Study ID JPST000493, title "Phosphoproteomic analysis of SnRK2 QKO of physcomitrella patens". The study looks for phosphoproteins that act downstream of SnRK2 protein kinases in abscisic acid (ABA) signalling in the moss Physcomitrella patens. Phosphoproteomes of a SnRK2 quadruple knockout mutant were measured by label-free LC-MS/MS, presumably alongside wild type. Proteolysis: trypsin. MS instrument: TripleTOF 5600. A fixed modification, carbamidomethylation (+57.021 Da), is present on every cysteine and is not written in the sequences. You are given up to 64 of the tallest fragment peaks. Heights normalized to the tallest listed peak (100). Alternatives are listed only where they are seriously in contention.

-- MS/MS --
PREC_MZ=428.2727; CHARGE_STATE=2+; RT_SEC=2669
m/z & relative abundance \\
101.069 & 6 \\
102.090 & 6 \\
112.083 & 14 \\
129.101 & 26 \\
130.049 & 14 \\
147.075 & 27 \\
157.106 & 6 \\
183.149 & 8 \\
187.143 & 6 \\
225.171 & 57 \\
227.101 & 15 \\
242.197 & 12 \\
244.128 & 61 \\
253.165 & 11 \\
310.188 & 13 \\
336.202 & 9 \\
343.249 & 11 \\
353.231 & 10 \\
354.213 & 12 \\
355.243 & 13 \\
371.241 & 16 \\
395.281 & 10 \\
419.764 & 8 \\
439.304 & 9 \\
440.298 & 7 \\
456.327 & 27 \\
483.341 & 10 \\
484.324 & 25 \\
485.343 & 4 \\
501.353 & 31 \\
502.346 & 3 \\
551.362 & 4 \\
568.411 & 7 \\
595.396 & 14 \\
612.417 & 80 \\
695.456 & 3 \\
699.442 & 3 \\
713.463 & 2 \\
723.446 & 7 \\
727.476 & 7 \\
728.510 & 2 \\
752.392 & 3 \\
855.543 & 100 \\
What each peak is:
- 147.075: y1+ +Q
- 244.128: y2+ +P
- 699.442: y6+
- 371.241: b3+ +RIT
- 484.324: b4+ +I
- 612.417: b5+ +K
- 355.243: b6++ +P
- 130.049: y1-NH3+
- 227.101: y2-NH3+
- 253.165: b2-NH3+
- 353.231: b3-H2O+
- 354.213: b3-NH3+
- 595.396: b5-NH3+
- 242.197: a2+
- 343.249: a3+
- 456.327: a4+
- 419.764: precursor-NH3++
- 855.543: precursor+
Peptide call: RITIKPQ
Probability: 99%
Modified residues: none | Calculated mass: 854.5338 Da | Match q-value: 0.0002 | Observed mass: 854.531 Da | Cleavage: one end was not made by the enzyme